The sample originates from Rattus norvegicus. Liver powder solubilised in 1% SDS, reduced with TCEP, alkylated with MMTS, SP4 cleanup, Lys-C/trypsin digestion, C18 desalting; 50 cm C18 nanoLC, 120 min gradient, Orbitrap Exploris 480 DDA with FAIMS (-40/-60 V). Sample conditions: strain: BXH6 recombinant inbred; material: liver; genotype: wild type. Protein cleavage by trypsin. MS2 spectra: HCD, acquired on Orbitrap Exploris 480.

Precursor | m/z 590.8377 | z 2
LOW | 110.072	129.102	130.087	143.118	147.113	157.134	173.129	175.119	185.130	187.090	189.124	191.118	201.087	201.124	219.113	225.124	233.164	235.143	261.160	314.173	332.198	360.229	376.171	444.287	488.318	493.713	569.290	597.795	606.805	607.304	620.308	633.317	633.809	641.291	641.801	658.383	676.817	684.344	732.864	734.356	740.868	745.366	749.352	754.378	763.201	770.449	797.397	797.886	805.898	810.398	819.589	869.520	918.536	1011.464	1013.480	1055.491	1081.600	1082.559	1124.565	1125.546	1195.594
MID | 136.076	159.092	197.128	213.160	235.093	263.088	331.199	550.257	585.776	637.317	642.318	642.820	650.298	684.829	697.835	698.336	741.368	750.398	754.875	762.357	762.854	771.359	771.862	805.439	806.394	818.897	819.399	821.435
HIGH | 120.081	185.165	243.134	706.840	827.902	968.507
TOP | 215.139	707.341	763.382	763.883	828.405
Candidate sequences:
1) VLFALC[Methylthio]SLLR: 90%
PTMs: methylthio (MMTS) blocking on C6 | Chemical formula: C54H93N13O12S2 | Monoisotopic mass: 1179.6508 Da | Precursor mass error: +8.5 ppm | Cleavages seen: 7 of 9 | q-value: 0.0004 | Protein: Nucleotide exchange factor SIL1 (Sil1, Q6P6S4) | Organism: Rattus norvegicus | Precursor neutral mass: 1179.661 Da | Order not fixed by the main ion series: S7-L9
Marked peaks:
m/z 175.119: y1
m/z 488.318: y4
m/z 637.317: y5
m/z 750.398: y6
m/z 821.435: y7
m/z 968.507: y8
m/z 1081.600: y9
m/z 213.160: b2
m/z 360.229: b3
m/z 762.357: b7-18
m/z 185.165: a2
m/z 120.081: F immonium